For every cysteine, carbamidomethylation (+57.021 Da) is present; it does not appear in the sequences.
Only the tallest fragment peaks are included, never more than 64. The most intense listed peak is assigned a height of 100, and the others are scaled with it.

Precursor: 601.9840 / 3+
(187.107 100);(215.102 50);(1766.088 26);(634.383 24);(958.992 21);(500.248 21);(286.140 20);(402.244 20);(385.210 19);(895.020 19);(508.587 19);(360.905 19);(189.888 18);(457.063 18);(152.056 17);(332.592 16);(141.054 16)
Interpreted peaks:
  634.38 y5
  215.10 b2
  286.14 b3
  385.21 b4
  187.11 a2
Call: DVAVIIDEDAEQFVIK - 90%
Mods: none
Calculated monoisotopic mass: 1802.9302 Da
Error: -0.0 ppm
Bonds covered: 4 of 15
From protein: RRM domain-containing protein (rbm-25, H2L2D0)
Organism: Caenorhabditis elegans
Observed mass: 1802.930 Da

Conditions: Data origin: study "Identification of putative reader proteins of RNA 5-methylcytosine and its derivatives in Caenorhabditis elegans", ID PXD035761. Source organism: Caenorhabditis elegans. Digested with trypsin. Acquired on Q Exactive. Charge deconvolution was applied to those fragments whose charge was readable.